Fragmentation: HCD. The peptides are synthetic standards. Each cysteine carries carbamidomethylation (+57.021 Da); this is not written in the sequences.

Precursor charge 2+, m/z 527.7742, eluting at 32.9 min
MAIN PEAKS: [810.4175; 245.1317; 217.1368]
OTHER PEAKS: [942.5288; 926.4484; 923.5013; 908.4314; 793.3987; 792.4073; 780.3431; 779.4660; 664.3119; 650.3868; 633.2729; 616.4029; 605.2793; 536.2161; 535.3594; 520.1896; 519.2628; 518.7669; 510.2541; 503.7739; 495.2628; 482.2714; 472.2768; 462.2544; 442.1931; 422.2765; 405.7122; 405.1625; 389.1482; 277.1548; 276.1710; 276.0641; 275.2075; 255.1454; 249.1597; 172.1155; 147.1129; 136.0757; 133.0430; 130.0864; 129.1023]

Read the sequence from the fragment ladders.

The precursor sits at m/z 527.7742 with charge 2+, so the neutral mass is 1053.534 Da.

y series, C-terminal end first, starting from the mass of water plus a proton (19.018):
y1 147.1129: +128.0951 = K
y2 275.2075: +128.0946 = K
y3 422.2765: +147.0690 = F
y4 535.3594: +113.0829 = L/I
y5 650.3868: +115.0274 = D
y6 810.4175: +160.0307 = C(+57.02)
y7 923.5013: +113.0838 = L/I
MH+ minus the last y ion: 131.04 = M

From the N-terminus, the b series, with one proton (1.007) as its origin:
b2 245.1317: +244.1244 = a gap that may be F + P, or L/I + M (this step gives no order)
b3 405.1625: +160.0308 = C(+57.02)
b4 520.1896: +115.0271 = D
b5 633.2729: +113.0833 = L/I
b6 780.3431: +147.0702 = F
b7 908.4314: +128.0883 = K
Between the last b ion and the whole peptide (MH+ - H2O): 128.10 = K

The peptide in the match is MICDIFKK, at 1053.535 Da by calculation. The mass differences alone cannot distinguish L from I.

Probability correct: 0.99
Ion assignments: y1 = 147.1129 | y2 = 275.2075 | y3 = 422.2765 | y4 = 535.3594 | y5 = 650.3868 | y6 = 810.4175 | y6²⁺ = 405.7122 | y7 = 923.5013 | y7²⁺ = 462.2544 | b2 = 245.1317 | b3 = 405.1625 | b4 = 520.1896 | b5 = 633.2729 | b6 = 780.3431 | b7 = 908.4314 | y1-H2O = 129.1023 | y1-NH3 = 130.0864 | y6-H2O = 792.4073 | y6-NH3 = 793.3987 | a2 = 217.1368 | a5 = 605.2793 | p-H2O²⁺ = 518.7669 | p-NH3²⁺ = 519.2628 | int(CD) = 276.0641 | int(FK) = 276.1710 | int(ICD) = 389.1482 | int(CDIF) = 536.2161 | immonium C(cam) = 133.0430